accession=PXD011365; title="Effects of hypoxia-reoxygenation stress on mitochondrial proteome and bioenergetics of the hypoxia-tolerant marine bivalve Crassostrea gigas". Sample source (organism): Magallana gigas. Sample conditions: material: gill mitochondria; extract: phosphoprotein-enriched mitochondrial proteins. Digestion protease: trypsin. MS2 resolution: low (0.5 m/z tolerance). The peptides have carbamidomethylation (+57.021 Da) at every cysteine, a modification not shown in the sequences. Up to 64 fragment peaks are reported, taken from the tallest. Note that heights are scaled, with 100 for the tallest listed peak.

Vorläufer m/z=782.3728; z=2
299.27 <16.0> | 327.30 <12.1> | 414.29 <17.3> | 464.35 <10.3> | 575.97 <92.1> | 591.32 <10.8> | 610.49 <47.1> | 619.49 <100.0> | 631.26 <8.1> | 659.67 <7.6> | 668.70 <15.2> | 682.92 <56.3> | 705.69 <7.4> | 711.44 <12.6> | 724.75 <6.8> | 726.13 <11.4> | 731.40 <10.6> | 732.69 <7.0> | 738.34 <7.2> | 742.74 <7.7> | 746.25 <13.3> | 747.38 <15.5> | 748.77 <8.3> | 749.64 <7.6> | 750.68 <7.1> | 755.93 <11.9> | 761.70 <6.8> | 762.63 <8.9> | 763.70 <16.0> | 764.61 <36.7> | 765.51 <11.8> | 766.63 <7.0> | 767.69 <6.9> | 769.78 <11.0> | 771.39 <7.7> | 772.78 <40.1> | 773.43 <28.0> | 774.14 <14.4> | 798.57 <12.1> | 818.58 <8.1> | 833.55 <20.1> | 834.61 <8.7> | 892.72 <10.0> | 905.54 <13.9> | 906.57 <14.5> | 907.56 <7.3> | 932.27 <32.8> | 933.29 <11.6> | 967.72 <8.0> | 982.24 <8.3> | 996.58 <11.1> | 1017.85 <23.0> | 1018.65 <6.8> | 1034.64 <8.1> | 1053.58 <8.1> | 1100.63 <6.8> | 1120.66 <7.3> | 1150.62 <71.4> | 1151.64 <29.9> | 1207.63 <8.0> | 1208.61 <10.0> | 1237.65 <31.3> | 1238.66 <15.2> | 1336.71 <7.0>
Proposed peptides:
* YYSPGYSDTLLER (confidence 99%)
Calculated mass: 1562.7253 Da | Explained intensity: 50% | Precursor neutral mass: 1562.731 Da
Interpreted peaks: 299.27 -> a2 | 327.30 -> b2 | 414.29 -> b3 | 575.97 -> y10²⁺ | 610.49 -> y11-H2O²⁺ | 619.49 -> y11²⁺ | 631.26 -> y5 | 731.40 -> b6 | 746.25 -> y6 | 773.43 -> p-H2O²⁺ | 818.58 -> b7 | 833.55 -> y7 | 834.61 -> y7 isotope | 996.58 -> y8 | 1034.64 -> b9 | 1053.58 -> y9 | 1150.62 -> y10 | 1151.64 -> y10 isotope | 1237.65 -> y11 | 1238.66 -> y11 isotope